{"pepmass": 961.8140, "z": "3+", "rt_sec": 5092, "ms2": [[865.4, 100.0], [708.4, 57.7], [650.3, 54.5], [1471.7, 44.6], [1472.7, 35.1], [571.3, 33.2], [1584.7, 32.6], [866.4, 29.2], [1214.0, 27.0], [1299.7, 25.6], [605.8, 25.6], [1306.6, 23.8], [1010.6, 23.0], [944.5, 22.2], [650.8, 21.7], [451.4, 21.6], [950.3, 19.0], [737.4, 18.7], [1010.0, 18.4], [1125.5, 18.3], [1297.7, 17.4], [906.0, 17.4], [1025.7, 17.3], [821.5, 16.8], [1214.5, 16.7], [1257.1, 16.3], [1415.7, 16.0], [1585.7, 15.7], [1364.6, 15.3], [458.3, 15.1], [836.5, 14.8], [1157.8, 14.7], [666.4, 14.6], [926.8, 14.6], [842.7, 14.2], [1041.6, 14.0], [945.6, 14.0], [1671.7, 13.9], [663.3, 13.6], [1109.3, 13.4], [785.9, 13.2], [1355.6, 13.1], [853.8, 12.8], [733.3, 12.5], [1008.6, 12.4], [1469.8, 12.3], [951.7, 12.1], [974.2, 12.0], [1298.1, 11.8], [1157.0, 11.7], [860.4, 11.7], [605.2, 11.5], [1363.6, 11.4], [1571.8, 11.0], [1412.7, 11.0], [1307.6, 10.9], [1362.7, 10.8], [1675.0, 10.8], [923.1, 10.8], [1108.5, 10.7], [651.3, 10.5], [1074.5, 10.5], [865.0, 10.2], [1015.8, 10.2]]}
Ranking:
  (tmtpro)-TMEAQPYSTVGN(deam)SNNYLHLSVPR (prob. 95%)
Mods: a TMTpro tag on the N-terminus and deamidation on N12 | Formula: C119[13C]7H196N32[15N]2O41S | Monoisotopic mass: 2882.4193 Da | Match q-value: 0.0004 | Precursor neutral mass: 2882.420 Da | Residues whose order the peaks leave open: T1-E3, P6-Y7, S8-T9, S13-Y16
Annotation:
458.3 y4
571.3 y5
708.4 y6
821.5 y7
1299.7 y11
650.3 y11++
1471.7 y13
785.9 y14++
1010.0 y18++
666.4 b3
737.4 b4
865.4 b5
1125.5 b7
1412.7 b10
1469.8 b11
1584.7 b12
1157.0 b18++
1257.1 b20++
1306.6 b21++
1355.6 b22++
944.5 b6-H2O
1108.5 b7-NH3
1297.7 b21-H2O++
836.5 y15++ or b13++
1671.7 b13 or y15
866.4 b5 iso1
945.6 b6-H2O iso1
1472.7 y13 iso1
1585.7 b12 iso1

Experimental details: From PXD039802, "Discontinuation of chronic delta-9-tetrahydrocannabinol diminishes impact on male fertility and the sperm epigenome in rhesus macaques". Taxon: Macaca mulatta. Conditions of this sample: run type: fraction series; material: seminal fluid; mixed conditions: pre-THC, moderate THC, heavy THC and post-discontinuation samples plus pooled reference. Proteolysis: trypsin. What were the spectra measured on? Orbitrap Fusion. Fragment masses are of low resolution, good to about 0.5 m/z.